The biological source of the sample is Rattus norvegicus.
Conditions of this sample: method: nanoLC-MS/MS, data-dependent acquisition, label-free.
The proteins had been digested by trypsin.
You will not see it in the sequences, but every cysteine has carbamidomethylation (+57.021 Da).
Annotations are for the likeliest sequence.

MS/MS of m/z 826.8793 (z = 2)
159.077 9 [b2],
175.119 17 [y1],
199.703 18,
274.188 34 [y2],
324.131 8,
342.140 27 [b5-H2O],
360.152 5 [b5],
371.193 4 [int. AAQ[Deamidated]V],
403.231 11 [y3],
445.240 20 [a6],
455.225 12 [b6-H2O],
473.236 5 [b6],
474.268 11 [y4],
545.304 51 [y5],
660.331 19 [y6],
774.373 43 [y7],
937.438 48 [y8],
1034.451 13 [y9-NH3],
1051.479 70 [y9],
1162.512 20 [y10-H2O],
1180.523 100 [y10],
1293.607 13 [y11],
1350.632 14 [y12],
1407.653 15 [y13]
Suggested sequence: TGSGGIENYNDAAQ[Deamidated]VR
Estimated confidence: 99%
Mods: deamidation on Q14 | Elemental formula: C67H105N21O28 | Calculated monoisotopic mass: 1651.7438 Da | Precursor mass error: +0.2 ppm | Explained intensity: 96% | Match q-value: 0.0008 | Order not fixed by the main ion series: T1-G2